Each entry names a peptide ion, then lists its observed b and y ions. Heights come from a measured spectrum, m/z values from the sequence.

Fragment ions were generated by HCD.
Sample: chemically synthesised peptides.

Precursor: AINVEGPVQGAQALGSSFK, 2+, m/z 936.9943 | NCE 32
147.113: 6 = y1
185.128: 31 = b2
294.181: 6 = y2
299.171: 100 = b3
381.213: 9 = y3
398.240: 22 = b4
468.245: 9 = y4
525.267: 39 = y5
527.282: 7 = b5
547.285: 2 = y11++
584.304: 2 = b6
638.351: 28 = y6
645.346: 7 = y13++
673.857: 5 = y14++
681.357: 2 = b7
709.388: 30 = y7
738.378: 2 = y15++
780.425: 2 = b8
837.446: 16 = y8
908.484: 14 = y9
965.505: 65 = y10
1093.564: 33 = y11
1192.632: 5 = y12
1289.685: 54 = y13
1346.706: 90 = y14
1475.749: 46 = y15
1574.817: 6 = y16

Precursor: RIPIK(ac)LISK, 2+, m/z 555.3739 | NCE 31
147.113: 28 = y1
234.145: 97 = y2
270.192: 9 = b2
325.721: 86 = b5++
347.229: 24 = y3
382.263: 30 = b6++
420.781: 3 = y7++
438.805: 7 = b7++
460.313: 10 = y4
480.329: 12 = b4
482.321: 15 = b8++
630.419: 5 = y5
650.435: 56 = b5
743.503: 1 = y6
763.519: 100 = b6
840.555: 14 = y7
876.603: 94 = b7
953.639: 5 = y8
963.635: 34 = b8

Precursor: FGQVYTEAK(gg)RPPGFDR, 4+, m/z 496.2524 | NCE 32
175.119: 23 = y1
205.097: 13 = b2
333.156: 30 = b3
344.674: 3 = y6++
386.544: 2 = y9+++
422.725: 14 = y7++
432.224: 12 = b4
437.214: 2 = y3
463.241: 3 = y11+++
494.236: 3 = y4
517.595: 4 = y12+++
543.794: 22 = y8++
579.312: 68 = y9++
591.289: 5 = y5
595.287: 4 = b5
643.834: 66 = y10++
688.341: 21 = y6
694.357: 100 = y11++
775.889: 92 = y12++
825.423: 43 = y13++

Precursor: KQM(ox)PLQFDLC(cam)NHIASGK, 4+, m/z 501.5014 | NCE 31
147.113: 12 = y1
202.602: 13 = b3++
204.134: 19 = y2
257.161: 3 = b2
291.166: 38 = y3
307.670: 9 = b5++
362.203: 41 = y4
363.698: 2 = y7++
371.699: 5 = b6++
404.196: 100 = b3
443.714: 27 = y8++
475.287: 17 = y5
500.256: 52 = y9++
501.249: 92 = b4
533.936: 5 = y14+++
557.769: 53 = y10++
612.346: 18 = y6
614.333: 49 = b5
631.303: 55 = y11++
695.333: 9 = y12++
726.389: 23 = y7
742.392: 14 = b6
886.420: 30 = y8
999.504: 14 = y9
1114.531: 14 = y10